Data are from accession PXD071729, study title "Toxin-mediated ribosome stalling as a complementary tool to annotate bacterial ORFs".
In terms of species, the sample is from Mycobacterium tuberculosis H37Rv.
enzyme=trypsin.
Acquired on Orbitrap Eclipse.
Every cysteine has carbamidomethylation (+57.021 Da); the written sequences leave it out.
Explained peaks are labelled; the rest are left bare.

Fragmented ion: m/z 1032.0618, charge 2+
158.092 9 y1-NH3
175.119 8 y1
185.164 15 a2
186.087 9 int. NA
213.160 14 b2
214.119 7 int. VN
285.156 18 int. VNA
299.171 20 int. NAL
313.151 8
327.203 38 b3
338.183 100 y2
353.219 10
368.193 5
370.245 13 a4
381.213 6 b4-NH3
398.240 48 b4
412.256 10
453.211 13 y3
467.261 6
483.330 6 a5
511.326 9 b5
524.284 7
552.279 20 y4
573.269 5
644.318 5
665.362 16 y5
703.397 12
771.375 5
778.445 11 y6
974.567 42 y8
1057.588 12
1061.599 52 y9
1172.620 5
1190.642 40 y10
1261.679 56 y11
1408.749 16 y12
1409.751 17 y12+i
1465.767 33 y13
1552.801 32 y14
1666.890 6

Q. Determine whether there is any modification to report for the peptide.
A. No, nothing to report.

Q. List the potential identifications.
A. IVNALSGFAESPVLIVDYR
Confidence in the match: almost certain, 99%

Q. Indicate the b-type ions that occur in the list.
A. b2, b3, b4 and b5.

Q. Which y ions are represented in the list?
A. y1, y2, y3, y4, y5, y6, y8, y9, y10, y11, y12, y13 and y14.

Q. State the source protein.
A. Carboxylesterase/phospholipase LipF (lipF, O06350), residues 131 to 149.